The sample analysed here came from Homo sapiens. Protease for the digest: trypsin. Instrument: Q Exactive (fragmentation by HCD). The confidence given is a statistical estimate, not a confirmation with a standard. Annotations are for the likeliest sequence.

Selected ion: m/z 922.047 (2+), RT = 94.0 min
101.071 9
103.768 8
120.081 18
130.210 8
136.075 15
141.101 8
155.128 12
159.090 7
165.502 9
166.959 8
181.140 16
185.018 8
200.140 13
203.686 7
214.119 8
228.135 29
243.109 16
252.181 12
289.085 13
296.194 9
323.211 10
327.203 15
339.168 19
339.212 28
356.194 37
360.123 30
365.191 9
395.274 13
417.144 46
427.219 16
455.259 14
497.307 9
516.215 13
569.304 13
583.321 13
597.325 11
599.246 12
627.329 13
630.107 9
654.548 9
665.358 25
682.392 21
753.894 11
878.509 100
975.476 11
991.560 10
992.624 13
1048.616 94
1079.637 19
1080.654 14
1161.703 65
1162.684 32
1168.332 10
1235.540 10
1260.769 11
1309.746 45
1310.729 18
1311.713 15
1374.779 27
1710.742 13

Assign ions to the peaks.
155.128 y1
200.140 a2
214.119 NV internal
228.135 b2
243.109 NAG internal
252.181 y2
327.203 LNV internal
339.168 b4-17
339.212 y3
356.194 b4
427.219 IPSE internal
583.321 b6
665.358 b7-17
682.392 b7
878.509 y8
1048.616 y10
1161.703 y11
1260.769 y12
1374.779 b14-17

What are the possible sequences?
* INAGLNVIGIPSEIISPK[Label:13C(6)15N(2)] 99%

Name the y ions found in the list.
y1, y2, y3, y8, y10, y11 and y12.

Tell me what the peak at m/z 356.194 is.
At m/z 356.194: b4, corresponding to the first 4 residues (INAG), charge 1+.

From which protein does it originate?
Pyruvate dehydrogenase phosphatase regulatory subunit, mitochondrial (PDPR, Q8NCN5), residues 143 to 160.